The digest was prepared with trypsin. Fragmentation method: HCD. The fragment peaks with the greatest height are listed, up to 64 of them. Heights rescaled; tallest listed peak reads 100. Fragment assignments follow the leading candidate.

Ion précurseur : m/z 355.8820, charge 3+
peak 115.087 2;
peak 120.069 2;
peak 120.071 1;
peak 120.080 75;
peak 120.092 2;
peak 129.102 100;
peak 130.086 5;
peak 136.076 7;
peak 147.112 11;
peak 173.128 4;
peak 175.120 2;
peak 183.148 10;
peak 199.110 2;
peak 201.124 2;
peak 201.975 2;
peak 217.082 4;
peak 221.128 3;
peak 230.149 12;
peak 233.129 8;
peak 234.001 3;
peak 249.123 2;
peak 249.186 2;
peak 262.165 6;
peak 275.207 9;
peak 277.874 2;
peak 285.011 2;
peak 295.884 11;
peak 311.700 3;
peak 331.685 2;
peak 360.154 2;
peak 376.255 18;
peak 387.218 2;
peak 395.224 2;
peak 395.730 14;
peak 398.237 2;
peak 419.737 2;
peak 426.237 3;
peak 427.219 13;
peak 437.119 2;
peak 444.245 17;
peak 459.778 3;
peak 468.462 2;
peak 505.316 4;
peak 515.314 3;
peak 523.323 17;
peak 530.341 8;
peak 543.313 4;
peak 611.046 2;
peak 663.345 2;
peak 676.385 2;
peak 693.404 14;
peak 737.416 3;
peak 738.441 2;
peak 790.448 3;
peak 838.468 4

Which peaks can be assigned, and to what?
147.112: y1 | 275.207: y2 | 376.255: y3 | 523.323: y4 | 262.165: y4 2+ | 311.700: y5 2+ | 737.416: y6 | 838.468: y7 | 419.737: y7 2+ | 444.245: b4 | 543.313: b5 | 129.102: y1-H2O | 130.086: y1-NH3 | 505.316: y4-H2O | 426.237: b4-H2O | 427.219: b4-NH3 | 173.128: internal-VT-CO | 201.124: internal-VT | 217.082: internal-TD | 221.128: internal-FT-CO | 230.149: internal-TK | 249.123: internal-FT | 120.080: immonium F

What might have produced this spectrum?
KVTDVFTKK
Reliability: 99%

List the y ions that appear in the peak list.
y1, y2, y3, y4, y5, y6 and y7.

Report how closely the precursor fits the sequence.
Referenced to the computed m/z of 355.8816, the error is +1.1 ppm.

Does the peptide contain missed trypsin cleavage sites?
The count is 2, after K1 and K8.

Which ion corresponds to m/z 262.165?
m/z 262.165 corresponds to y4 2+, i.e. the last 4 residues (FTKK), charge 2+.